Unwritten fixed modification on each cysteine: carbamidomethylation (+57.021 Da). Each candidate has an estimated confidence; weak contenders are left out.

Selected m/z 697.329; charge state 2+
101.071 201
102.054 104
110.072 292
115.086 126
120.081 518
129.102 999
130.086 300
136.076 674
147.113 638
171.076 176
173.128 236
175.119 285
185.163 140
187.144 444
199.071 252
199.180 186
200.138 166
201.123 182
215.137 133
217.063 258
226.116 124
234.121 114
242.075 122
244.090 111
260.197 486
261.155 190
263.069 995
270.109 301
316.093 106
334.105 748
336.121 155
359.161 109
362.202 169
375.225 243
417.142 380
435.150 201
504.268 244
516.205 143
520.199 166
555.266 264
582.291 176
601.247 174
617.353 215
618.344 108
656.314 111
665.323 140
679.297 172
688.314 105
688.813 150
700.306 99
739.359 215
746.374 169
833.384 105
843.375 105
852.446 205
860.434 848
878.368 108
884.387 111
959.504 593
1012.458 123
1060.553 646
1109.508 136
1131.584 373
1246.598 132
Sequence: M(+15.99)DATVNELEDIK
Estimated confidence: almost certain, 99%
Alternatives: none close
Monoisotopic mass: 1392.6443 Da; Intensity explained: 57%; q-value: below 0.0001; Protein match: Protein disulfide-isomerase (100121753, A0A7M7G6G1); Observed mass: 1392.643 Da; Order not shown by the fragments: N6-E7
Peaks accounted for:
102.054 imm E
129.102 y1-H2O
130.086 y1-NH3
147.113 y1
173.128 int. TV-CO
199.071 b2-CH4SO
201.123 int. TV
244.090 int. NE
260.197 y2
263.069 b2
270.109 b3-CH4SO
316.093 b3-H2O
334.105 b3
375.225 y3
417.142 b4-H2O
435.150 b4
504.268 y4
516.205 b5-H2O
617.353 y5
688.314 p-H2O++
688.813 p-NH3++
860.434 y7
959.504 y8
1060.553 y9
1131.584 y10
1246.598 y11

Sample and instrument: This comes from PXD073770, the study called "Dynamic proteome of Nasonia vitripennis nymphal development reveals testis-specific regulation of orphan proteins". This sample is of Nasonia vitripennis origin. Proteins were cut into peptides with trypsin. Instrument for these spectra: Q Exactive HF.